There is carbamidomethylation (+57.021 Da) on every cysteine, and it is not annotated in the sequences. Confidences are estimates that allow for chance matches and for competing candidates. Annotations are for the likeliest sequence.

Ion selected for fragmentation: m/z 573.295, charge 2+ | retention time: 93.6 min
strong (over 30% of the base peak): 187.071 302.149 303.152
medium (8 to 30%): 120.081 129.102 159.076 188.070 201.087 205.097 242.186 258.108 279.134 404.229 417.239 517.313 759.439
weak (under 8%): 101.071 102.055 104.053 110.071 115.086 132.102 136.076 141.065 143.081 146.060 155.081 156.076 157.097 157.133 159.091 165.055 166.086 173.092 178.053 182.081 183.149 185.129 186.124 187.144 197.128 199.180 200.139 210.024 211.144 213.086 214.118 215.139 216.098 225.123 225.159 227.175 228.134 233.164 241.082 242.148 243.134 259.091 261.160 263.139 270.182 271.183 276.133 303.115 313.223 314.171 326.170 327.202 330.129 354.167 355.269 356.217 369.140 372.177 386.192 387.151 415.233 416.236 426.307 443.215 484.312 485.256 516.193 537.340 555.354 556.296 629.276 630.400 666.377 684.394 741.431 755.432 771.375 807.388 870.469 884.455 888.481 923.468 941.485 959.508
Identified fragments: 205.097 y1+ +W; 276.133 y2+ +A; 404.229 y3+ +K; 517.313 y4+ +I; 630.400 y5+ +I; 759.439 y6+ +E; 888.481 y7+ +E; 187.071 b2+ +DA; 258.108 b3+ +A; 387.151 b4+ +E; 516.193 b5+ +E; 629.276 b6+ +I; 941.485 b9+ +IKA; 741.431 y6-H2O+; 369.140 b4-H2O+; 159.076 a2+; 313.223 int(IKA); 330.129 int(AEE); 354.167 int(EEI-H2O); 355.269 int(IIK); 356.217 int(EII); 372.177 int(EEI); 426.307 int(IIKA); 443.215 int(AEEI); 484.312 int(EIIK); 485.256 int(EEII); 102.055 immonium E; 159.091 immonium W
Assignment: DAAEEIIKAW
Estimated confidence: 0.99
Molecular formula: C52H80N12O17
Calculated monoisotopic mass: 1144.5764 Da
Order not shown by the fragments: D1-A2

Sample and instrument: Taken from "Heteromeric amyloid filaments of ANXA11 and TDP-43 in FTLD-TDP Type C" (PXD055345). Species sampled: Homo sapiens. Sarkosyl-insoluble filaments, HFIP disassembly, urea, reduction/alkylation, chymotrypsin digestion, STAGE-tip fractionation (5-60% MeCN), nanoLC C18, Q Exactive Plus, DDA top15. Proteolysis was carried out with chymotrypsin. Fragment spectra were generated by HCD and measured on Q Exactive Plus.